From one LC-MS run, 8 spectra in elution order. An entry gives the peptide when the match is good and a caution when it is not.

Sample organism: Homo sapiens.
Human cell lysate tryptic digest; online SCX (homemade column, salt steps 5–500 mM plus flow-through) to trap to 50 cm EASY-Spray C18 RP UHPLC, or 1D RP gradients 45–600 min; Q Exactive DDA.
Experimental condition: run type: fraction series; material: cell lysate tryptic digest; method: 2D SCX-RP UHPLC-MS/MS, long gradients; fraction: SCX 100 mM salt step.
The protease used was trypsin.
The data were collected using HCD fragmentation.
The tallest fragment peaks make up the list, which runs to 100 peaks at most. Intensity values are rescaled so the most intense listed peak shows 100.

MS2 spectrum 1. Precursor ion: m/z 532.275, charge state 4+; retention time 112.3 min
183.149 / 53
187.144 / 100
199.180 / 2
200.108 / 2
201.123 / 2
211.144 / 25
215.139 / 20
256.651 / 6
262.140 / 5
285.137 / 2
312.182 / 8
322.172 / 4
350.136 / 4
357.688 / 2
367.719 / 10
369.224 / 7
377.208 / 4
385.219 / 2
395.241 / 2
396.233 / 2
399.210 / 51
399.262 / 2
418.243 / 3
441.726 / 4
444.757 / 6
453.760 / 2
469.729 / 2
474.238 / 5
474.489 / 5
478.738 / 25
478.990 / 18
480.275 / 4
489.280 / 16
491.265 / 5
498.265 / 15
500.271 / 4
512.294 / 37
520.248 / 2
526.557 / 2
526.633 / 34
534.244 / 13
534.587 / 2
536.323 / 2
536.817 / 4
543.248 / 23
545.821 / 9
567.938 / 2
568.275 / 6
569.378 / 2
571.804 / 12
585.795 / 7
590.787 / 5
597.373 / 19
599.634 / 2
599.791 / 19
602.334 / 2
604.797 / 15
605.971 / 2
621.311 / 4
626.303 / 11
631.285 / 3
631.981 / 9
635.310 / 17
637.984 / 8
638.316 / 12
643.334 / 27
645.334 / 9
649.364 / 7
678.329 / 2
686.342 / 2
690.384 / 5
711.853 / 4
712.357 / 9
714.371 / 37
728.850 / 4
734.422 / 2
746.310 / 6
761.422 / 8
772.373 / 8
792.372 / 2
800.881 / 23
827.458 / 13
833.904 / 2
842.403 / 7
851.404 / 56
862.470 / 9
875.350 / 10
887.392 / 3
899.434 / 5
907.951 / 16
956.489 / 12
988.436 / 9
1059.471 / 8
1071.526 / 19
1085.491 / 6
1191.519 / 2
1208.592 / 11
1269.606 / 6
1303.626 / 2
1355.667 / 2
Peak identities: y2+ +HR at 312.182; y3+ +S at 399.210; y3++ at 200.108; y4+ +L at 512.294; y4++ at 256.651; y5+ +M at 643.334; y5++ at 322.172; y6+ +A at 714.371; y6++ at 357.688; y7+ +I at 827.458; y8+ +Q[Deamidated] at 956.489; y9+ +D at 1071.526; y10+ +H at 1208.592; y10++ at 604.797; y11+ +F at 1355.667; y11++ at 678.329; y12++ +T at 728.850; y13++ +S at 772.373; y14++ +G at 800.881; y15++ +T at 851.404; y15+++ at 567.938; y17+++ +PL at 637.984; y17++++ at 478.738; b2+ +TL at 215.139; b11++ at 585.795; b17++ at 907.951; y5-NH3+ at 626.303; y14-NH3++ at 792.372; y15-H2O++ at 842.403; b17-NH3++ at 899.434; a2+ at 187.144; int(LP-CO) at 183.149; int(LS) at 201.123; int(LP) at 211.144; int(FH) at 285.137; y17++++ iso1 at 478.990; y17+++ iso1 at 638.316
Top hit: TLPLTGSTFHDQ[Deamidated]IAMLSHR (confidence 99%)
Formula: C93H148N26O29S
Matched intensity: 61%
Taxon: Homo sapiens

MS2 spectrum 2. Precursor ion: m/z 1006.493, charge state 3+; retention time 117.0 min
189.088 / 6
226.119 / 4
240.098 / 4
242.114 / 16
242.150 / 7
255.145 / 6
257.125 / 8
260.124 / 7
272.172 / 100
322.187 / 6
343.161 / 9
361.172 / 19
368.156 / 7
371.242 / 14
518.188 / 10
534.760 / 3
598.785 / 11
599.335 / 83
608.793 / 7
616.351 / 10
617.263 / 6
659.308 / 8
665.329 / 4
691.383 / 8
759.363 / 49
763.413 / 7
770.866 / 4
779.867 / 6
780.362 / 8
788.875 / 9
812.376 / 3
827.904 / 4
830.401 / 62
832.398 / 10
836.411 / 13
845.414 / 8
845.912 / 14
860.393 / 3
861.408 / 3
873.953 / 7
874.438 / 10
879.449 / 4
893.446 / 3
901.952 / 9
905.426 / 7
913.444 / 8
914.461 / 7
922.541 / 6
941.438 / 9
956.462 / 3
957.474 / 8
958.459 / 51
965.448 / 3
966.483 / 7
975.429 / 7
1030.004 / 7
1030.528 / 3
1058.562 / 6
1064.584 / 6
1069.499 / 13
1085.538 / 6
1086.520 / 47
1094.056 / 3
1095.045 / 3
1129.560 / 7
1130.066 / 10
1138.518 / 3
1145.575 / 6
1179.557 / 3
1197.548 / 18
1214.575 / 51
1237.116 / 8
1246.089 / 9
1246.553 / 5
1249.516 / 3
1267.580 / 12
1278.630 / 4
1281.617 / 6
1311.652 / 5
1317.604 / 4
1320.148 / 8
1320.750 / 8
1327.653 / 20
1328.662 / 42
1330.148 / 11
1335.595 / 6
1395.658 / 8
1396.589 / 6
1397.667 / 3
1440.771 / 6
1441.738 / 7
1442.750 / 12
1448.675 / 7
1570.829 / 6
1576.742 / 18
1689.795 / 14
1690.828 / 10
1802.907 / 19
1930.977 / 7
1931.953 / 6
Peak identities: y2+ +PR at 272.172; y3+ +V at 371.242; y5+ +PM at 599.335; y6+ +C[Carbamidomethyl] at 759.363; y7+ +A at 830.401; y8+ +Q at 958.459; y9+ +Q at 1086.520; y10+ +Q at 1214.575; y11+ +L at 1327.653; y23++ at 1328.662; b2+ +ST at 189.088; b3+ +A at 260.124; b4+ +T at 361.172; b13+ at 1335.595; b14+ +L at 1448.675; b15+ +Q at 1576.742; b15++ at 788.875; b16+ +L at 1689.795; b16++ at 845.414; b17+ +L at 1802.907; b17++ at 901.952; b18+ +Q at 1930.977; b19++ +Q at 1030.004; b20++ +Q at 1094.056; b21++ +A at 1129.560; y2-NH3+ at 255.145; y8-NH3+ at 941.438; y9-NH3+ at 1069.499; y10-NH3+ at 1197.548; y23-NH3++ at 1320.148; b3-H2O+ at 242.114; b4-H2O+ at 343.161; b13-H2O+ at 1317.604; b15-H2O++ at 779.867; b15-NH3++ at 780.362; b16-H2O++ at 836.411; b17-NH3++ at 893.446; b18-NH3++ at 957.474; b20-NH3++ at 1085.538; int(LQ) at 242.150; int(QQ) at 257.125; b16++ iso1 at 845.912; b21++ iso1 at 1130.066
Top hit: STATPSPSPHAWDLQLLQQQAC[Carbamidomethyl]PMVPR picked at isotope +1 (confidence 90%)
Formula: C131H206N38O40S2
Matched intensity: 70%
Taxon: Homo sapiens

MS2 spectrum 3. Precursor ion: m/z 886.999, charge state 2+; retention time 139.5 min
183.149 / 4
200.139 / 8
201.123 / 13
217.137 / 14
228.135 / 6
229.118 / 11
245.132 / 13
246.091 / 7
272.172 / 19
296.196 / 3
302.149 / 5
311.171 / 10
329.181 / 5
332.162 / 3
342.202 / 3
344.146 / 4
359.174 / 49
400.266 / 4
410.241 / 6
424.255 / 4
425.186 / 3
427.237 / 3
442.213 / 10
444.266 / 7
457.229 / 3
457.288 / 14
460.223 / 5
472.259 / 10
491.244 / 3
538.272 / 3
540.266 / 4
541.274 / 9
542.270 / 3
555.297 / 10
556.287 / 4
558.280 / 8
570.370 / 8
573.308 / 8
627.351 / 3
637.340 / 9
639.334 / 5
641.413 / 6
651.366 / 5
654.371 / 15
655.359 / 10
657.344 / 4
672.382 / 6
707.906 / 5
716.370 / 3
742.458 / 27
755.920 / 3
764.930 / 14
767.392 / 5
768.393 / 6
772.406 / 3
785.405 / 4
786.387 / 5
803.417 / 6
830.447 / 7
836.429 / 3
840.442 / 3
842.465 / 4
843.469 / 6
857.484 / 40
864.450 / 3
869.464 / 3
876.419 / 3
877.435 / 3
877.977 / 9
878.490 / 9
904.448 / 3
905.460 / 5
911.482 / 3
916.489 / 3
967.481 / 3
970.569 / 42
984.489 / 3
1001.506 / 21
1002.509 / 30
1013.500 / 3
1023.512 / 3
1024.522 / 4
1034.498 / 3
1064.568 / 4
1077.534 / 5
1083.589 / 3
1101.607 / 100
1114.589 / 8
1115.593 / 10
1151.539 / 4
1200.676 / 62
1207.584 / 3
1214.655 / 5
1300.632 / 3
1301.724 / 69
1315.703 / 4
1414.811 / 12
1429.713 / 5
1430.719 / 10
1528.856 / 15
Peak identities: y2+ +PR at 272.172; y3+ +K at 400.266; y4+ +G at 457.288; y5+ +L at 570.370; y6+ +A at 641.413; y7+ +T at 742.458; y8+ +D at 857.484; y9+ +L at 970.569; y10+ +M at 1101.607; y11+ +V at 1200.676; y12+ +T at 1301.724; y12++ at 651.366; y13+ +L at 1414.811; y13++ at 707.906; y14+ +N at 1528.856; y14++ at 764.930; y15++ +M at 830.447; b2+ +IM at 245.132; b3+ +N at 359.174; b4+ +L at 472.259; b5+ +T at 573.308; b6+ +V at 672.382; b7+ +M at 803.417; b8+ +L at 916.489; y10-H2O+ at 1083.589; y14-H2O++ at 755.920; b5-H2O+ at 555.297; b6-H2O+ at 654.371; b7-H2O+ at 785.405; b7-NH3+ at 786.387; a2+ at 217.137; a4+ at 444.266; parent-H2O++ at 877.977; int(NL-CO) at 200.139; int(TV) at 201.123; int(NL) at 228.135; int(LD) at 229.118; int(MN) at 246.091; int(NLT-H2O) at 311.171; int(NLT) at 329.181; int(TVM) at 332.162; int(MNLT) at 460.223
Top hit: IMNLTVMLDTALGKPR (confidence 99%)
Formula: C77H137N21O22S2
Matched intensity: 69%
Taxon: Homo sapiens

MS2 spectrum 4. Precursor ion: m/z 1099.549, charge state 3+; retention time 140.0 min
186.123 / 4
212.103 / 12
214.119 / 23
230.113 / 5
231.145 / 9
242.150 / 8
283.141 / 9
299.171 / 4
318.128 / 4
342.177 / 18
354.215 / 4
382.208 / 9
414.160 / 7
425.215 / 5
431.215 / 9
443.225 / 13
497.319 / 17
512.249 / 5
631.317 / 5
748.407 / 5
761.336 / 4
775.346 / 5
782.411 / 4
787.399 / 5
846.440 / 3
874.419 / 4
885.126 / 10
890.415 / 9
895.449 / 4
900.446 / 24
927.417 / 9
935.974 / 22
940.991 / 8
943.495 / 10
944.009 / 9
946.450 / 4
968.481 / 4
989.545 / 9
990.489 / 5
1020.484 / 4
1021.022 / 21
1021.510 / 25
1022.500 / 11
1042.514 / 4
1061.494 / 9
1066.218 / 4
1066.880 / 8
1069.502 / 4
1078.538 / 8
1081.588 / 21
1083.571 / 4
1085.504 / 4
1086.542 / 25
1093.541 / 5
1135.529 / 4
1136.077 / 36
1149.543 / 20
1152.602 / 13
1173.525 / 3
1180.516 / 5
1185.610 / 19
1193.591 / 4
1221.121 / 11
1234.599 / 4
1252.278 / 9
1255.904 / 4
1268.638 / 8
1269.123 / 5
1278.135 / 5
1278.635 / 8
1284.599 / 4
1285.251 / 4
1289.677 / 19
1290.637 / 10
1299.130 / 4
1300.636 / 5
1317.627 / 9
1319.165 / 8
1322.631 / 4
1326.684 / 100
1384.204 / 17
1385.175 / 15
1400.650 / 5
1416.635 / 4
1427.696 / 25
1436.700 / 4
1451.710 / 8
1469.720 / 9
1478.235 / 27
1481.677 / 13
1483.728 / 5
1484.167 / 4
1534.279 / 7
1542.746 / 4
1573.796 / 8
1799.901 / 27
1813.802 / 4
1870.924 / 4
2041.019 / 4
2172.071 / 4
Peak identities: y6+ at 748.407; y8+ +QI at 989.545; y9+ +Y at 1152.602; y10+ +H at 1289.677; y12+ +HF at 1573.796; y12++ at 787.399; y14+ +PE at 1799.901; y14++ at 900.446; y15+ +A at 1870.924; y15++ at 935.974; y17+ +GL at 2041.019; y17++ at 1021.022; y18+ +M at 2172.071; y18++ at 1086.542; y19++ +V at 1136.077; y20++ +V at 1185.610; y21++ +A at 1221.121; y22++ +N at 1278.135; y23++ +P at 1326.684; y24++ +D at 1384.204; y25++ +S at 1427.696; y26++ +T at 1478.235; b2+ +[Carbamyl]-GI at 214.119; b3+ +Q at 342.177; b4+ +T at 443.225; b9+ at 927.417; y22-H2O++ at 1269.123; y26-NH3++ at 1469.720; b4-H2O+ at 425.215; b5-H2O+ at 512.249; b24-H2O++ at 1322.631; a2+ at 186.123; parent-H2O+++ at 1093.541; int(PN) at 212.103; int(QT) at 230.113; int(IQ) at 242.150; int(PNA) at 283.141; int(PNAV) at 382.208; int(SDPN) at 414.160; y22++ iso1 at 1278.635
Top hit: [Carbamyl]-GIQTSDPNAVVMGLAPEHFHYQILNQAFR (confidence 99%)
Formula: C147H222N42O43S
Matched intensity: 59%
Taxon: Homo sapiens

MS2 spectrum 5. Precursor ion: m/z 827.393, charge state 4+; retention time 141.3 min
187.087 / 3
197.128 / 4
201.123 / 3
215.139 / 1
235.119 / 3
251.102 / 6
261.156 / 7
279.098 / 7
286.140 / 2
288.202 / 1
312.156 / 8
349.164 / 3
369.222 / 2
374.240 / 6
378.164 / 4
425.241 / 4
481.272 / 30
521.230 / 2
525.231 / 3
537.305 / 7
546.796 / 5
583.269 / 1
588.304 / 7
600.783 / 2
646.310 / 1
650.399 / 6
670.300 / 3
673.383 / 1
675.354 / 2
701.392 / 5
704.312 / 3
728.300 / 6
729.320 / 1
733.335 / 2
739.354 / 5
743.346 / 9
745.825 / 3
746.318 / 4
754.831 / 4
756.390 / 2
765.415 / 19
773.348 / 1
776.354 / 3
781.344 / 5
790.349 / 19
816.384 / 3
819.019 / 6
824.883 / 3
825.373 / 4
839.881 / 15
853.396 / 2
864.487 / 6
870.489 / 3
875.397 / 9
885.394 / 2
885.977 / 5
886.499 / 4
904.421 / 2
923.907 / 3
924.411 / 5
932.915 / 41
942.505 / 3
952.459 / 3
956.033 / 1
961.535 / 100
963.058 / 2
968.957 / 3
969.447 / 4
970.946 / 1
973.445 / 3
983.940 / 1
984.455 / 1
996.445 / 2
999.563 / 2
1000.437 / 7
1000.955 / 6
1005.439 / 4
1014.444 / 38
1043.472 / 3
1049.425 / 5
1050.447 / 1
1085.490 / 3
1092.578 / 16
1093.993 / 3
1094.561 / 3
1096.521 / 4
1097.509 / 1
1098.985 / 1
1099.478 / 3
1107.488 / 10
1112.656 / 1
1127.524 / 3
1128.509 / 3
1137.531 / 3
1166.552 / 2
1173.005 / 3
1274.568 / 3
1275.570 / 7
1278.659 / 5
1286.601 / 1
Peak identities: y3+ +GGK at 261.156; y4+ +I at 374.240; y5+ +Y at 537.305; y6+ +L at 650.399; y7+ +D at 765.415; y8+ +V at 864.487; y9+ +P at 961.535; y9++ at 481.272; y10+ +M at 1092.578; y10++ at 546.796; y11+ +W at 1278.659; b6+ at 728.300; b9++ +PHS at 525.231; b12++ +PFN at 704.312; b13++ +T at 754.831; b14++ +A at 790.349; b15++ +V at 839.881; b16++ +A at 875.397; b17++ +D at 932.915; b18++ +Y at 1014.444; b19++ +W at 1107.488; b20++ +M at 1173.005; b11-H2O+ at 1275.570; b13-H2O++ at 745.825; b13-NH3++ at 746.318; b14-H2O++ at 781.344; b17-H2O++ at 923.907; b17-NH3++ at 924.411; b18-H2O++ at 1005.439; b19-NH3++ at 1098.985; int(PV) at 197.128; int(PH) at 235.119; int(DY-CO) at 251.102; int(DY) at 279.098; int(VAD) at 286.140; int(PVD) at 312.156; int(PHN) at 349.164; int(PVDL) at 425.241; int(PVDLY) at 588.304; int(PVDLYI) at 701.392; b19-NH3++ iso1 at 1099.478
Top hit: YTDPHNPHSPFNTAVADYWMPVDLYIGGK picked at isotope +1 (confidence 90%)
Formula: C153H213N37O44S
Matched intensity: 72%
Taxon: Homo sapiens

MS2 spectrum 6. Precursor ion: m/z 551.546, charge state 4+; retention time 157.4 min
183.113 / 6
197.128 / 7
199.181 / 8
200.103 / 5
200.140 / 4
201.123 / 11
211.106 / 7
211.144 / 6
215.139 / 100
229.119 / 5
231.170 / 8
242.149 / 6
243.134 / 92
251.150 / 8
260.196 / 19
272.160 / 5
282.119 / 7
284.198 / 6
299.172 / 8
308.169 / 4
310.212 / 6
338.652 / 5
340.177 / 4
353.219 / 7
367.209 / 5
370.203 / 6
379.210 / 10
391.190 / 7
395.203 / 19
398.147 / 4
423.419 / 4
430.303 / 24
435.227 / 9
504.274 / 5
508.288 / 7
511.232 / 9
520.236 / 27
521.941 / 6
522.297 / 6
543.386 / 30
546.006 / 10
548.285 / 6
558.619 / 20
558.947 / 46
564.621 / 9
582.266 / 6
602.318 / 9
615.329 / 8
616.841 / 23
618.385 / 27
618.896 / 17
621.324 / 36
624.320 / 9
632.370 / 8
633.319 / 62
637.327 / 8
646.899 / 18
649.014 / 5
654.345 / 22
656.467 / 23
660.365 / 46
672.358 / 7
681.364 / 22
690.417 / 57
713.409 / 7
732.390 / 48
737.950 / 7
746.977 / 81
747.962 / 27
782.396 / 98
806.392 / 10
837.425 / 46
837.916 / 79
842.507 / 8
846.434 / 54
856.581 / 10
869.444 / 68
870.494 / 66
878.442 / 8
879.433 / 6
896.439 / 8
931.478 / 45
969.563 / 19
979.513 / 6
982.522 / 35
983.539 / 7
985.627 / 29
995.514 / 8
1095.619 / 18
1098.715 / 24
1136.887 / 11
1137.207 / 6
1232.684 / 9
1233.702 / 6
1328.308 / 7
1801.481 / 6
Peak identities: y3+ +TDR at 391.190; y4+ +Q[Deamidated] at 520.236; y5+ +L at 633.319; y6+ +V at 732.390; y7+ +H at 869.444; y7++ at 435.227; y8+ +I at 982.522; y9+ +L at 1095.619; y10+ +H at 1232.684; y10++ at 616.841; y11++ +E at 681.364; y13++ +AM at 782.396; y13+++ at 521.941; y14++ +Q at 846.434; y14+++ at 564.621; y15+++ +I at 602.318; y16++ +G at 931.478; y16+++ at 621.324; y17+++ +V at 654.345; b2+ +LE at 243.134; y11-H2O++ at 672.358; y14-H2O++ at 837.425; y14-NH3++ at 837.916; a2+ at 215.139; int(QA) at 200.103; int(EV-CO) at 201.123; int(EV-H2O) at 211.106; int(EV) at 229.119; int(IQ) at 242.149; int(HL) at 251.150; int(GIQ) at 299.172; int(MEH) at 398.147; int(MEHL) at 511.232
Top hit: LEVGIQAMEHLIHVLQ[Deamidated]TDR (confidence 99%)
Formula: C96H159N27O30S
Matched intensity: 53%
Taxon: Homo sapiens

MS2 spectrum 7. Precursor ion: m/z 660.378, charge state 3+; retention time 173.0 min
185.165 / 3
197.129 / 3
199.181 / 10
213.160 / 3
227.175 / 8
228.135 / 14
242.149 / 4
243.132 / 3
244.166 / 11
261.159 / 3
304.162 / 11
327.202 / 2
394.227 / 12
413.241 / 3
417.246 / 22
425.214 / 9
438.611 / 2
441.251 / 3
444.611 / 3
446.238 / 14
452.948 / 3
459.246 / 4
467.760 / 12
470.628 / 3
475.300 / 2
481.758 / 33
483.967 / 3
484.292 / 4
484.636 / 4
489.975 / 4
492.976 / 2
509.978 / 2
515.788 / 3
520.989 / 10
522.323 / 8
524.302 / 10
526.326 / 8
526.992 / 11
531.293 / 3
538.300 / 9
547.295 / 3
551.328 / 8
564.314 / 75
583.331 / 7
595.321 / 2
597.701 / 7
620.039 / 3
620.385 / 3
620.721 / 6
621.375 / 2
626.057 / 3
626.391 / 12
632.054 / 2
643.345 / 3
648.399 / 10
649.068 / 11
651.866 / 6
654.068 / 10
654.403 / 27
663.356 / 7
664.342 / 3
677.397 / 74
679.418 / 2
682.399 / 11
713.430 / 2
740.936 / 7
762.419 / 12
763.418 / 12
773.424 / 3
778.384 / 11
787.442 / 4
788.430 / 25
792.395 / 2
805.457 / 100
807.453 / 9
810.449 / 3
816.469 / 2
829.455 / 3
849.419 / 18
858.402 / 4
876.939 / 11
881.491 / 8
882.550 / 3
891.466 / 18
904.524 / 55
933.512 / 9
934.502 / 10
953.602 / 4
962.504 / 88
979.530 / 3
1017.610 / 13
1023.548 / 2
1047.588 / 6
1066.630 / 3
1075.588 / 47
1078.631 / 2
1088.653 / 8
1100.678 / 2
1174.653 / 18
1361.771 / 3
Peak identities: y2+ +ER at 304.162; y3+ +L at 417.246; y4+ +F at 564.314; y5+ +L at 677.397; y6+ +Q at 805.457; y7+ +V at 904.524; y8+ +L at 1017.610; y9+ +A at 1088.653; y17++ at 933.512; b3+ +IGG at 228.135; b7+ at 663.356; b8+ +V at 762.419; b9+ +Q[Deamidated] at 891.466; b9++ at 446.238; b10+ +A at 962.504; b10++ at 481.758; b11+ +L at 1075.588; b11++ at 538.300; b12+ +V at 1174.653; b13++ +Q at 651.866; y6-H2O+ at 787.442; y6-NH3+ at 788.430; y6-H2O++ at 394.227; b13-NH3++ at 643.345; b15-NH3++ at 773.424; a11+ at 1047.588; int(LV-CO) at 185.165; int(LV) at 213.160; int(QL) at 242.149; int(LE) at 243.132; int(LF) at 261.159; int(VQ[Deamidated]AL) at 413.241
Top hit: IGGQVHAVQ[Deamidated]ALVQLFLER (confidence 70%) / IGGQ[Deamidated]VHAVQALVQLFLER (confidence 25%)
The peaks do not settle the modification site.
Taxon: Homo sapiens

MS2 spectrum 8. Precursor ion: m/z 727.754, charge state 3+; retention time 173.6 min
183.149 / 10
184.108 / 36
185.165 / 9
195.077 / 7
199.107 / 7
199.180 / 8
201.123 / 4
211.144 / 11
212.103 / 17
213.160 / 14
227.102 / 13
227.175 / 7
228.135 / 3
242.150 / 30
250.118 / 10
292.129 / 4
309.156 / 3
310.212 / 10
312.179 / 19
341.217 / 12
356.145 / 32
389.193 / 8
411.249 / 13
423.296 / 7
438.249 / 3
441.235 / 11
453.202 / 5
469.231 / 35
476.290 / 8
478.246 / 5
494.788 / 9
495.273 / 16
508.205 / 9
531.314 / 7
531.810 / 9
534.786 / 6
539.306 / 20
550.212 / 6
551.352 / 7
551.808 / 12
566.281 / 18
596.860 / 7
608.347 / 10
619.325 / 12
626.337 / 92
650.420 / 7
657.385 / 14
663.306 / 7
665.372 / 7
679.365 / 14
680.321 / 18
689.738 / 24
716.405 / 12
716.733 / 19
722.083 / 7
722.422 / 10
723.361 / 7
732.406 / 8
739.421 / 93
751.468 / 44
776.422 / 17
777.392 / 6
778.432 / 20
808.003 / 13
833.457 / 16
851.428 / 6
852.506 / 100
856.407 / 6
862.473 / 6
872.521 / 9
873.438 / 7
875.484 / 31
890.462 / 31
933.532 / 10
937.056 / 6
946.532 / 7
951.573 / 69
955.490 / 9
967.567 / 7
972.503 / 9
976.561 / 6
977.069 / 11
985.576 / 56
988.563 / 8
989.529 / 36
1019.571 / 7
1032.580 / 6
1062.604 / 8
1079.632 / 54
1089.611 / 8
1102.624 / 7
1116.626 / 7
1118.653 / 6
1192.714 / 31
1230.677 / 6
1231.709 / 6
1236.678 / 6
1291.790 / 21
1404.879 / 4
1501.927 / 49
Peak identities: y2+ +HR at 312.179; y3+ +V at 411.249; y4+ +Q at 539.306; y5+ +S at 626.337; y6+ +L at 739.421; y7+ +L at 852.506; y8+ +V at 951.573; y8++ at 476.290; y9+ +Q at 1079.632; y10+ +L at 1192.714; y10++ at 596.860; y11+ +V at 1291.790; y12+ +I at 1404.879; y13+ +P at 1501.927; y13++ at 751.468; y14++ +L at 808.003; y15++ +Q[Deamidated] at 872.521; y16++ +E at 937.056; y17++ +P at 985.576; y17+++ at 657.385; y18+++ +P at 689.738; b2+ +NP at 212.103; b3+ +P at 309.156; b6+ +EQ[Deamidated]L at 680.321; b7+ +P at 777.392; b8+ +I at 890.462; b9+ +V at 989.529; b10+ +L at 1102.624; b11+ +Q at 1230.677; y9-NH3+ at 1062.604; y9-H2O++ at 531.314; y9-NH3++ at 531.810; y17-H2O++ at 976.561; y17-NH3++ at 977.069; b2-NH3+ at 195.077; b3-NH3+ at 292.129; b5-NH3+ at 550.212; b6-NH3+ at 663.306; b8-NH3+ at 873.438; b9-NH3+ at 972.503; a2+ at 184.108; a8+ at 862.473; parent-NH3+++ at 722.083; int(LP-CO) at 183.149; int(IV-CO) at 185.165; int(PE-CO) at 199.107; int(LL-CO) at 199.180; int(LS) at 201.123; int(LP) at 211.144; int(IV) at 213.160; int(PE) at 227.102; int(LL) at 227.175; int(QV) at 228.135; int(LQ) at 242.150; int(PIV) at 310.212; int(VLQ) at 341.217; int(PEQ[Deamidated]) at 356.145; int(LPIV) at 423.296; int(PEQ[Deamidated]L) at 469.231; int(PIVLQ) at 551.352; int(PPEQ[Deamidated]L) at 566.281; int(PIVLQV) at 650.420; int(PEQ[Deamidated]LPI) at 679.365; parent-NH3+++ iso1 at 722.422
Top hit: NPPEQ[Deamidated]LPIVLQVLLSQVHR (confidence 98%)
Formula: C99H165N27O28
Matched intensity: 78%
Taxon: Homo sapiens